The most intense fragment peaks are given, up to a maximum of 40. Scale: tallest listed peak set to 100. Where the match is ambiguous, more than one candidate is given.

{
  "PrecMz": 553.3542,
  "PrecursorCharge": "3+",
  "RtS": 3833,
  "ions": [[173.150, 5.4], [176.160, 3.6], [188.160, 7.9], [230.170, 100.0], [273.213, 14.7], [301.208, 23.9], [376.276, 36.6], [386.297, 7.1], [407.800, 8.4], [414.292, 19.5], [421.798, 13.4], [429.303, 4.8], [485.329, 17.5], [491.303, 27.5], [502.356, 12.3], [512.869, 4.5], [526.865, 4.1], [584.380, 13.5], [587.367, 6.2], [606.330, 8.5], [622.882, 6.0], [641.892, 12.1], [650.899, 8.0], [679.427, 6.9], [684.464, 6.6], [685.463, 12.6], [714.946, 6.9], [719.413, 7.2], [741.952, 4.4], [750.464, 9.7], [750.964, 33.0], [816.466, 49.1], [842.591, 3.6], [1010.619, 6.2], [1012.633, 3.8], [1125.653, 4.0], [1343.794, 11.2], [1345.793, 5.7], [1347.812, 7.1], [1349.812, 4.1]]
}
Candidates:
1) [+229.1629]-ALAK[+229.1629]PLDDK[+229.1629] | 99%
PTMs: a TMT 6/10/11-plex tag on the N-terminus, a TMT 6/10/11-plex tag on K4 and a TMT 6/10/11-plex tag on K9 | Chemical formula: C67[13C]12H135N14[15N]3O20 | Precursor mass error: +1.5 ppm | Bonds covered: 8 of 8 | Taxon: Homo sapiens | Measured neutral mass: 1657.041 Da | Residues the ladder does not order: none
Labelled peaks:
| m/z | ion |
|---|---|
| 230.17 | cleaved tag |
| 273.21 | a1 |
| 301.21 | b1 |
| 376.28 | y1 |
| 386.30 | a2 |
| 414.29 | b2 |
| 421.80 | b4²⁺ |
| 429.30 | internal AK[+229.1629] |
| 485.33 | b3 |
| 491.30 | y2 |
| 526.87 | b6²⁺ |
| 584.38 | b7²⁺ |
| 587.37 | y6²⁺ |
| 606.33 | y3 |
| 622.88 | y7²⁺ |
| 641.89 | b8²⁺ |
| 679.43 | y8²⁺ |
| 719.41 | y4 |
| 816.47 | y5 |
| 842.59 | b4 |

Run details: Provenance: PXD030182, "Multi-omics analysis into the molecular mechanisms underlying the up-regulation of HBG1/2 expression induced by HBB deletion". Taxonomy: Homo sapiens. Experimental condition: strain: HUDEP2; material: cells; mixed conditions: wild type and HBB knockout. Protein digestion was performed with trypsin. Run on LTQ Orbitrap, fragmented with HCD.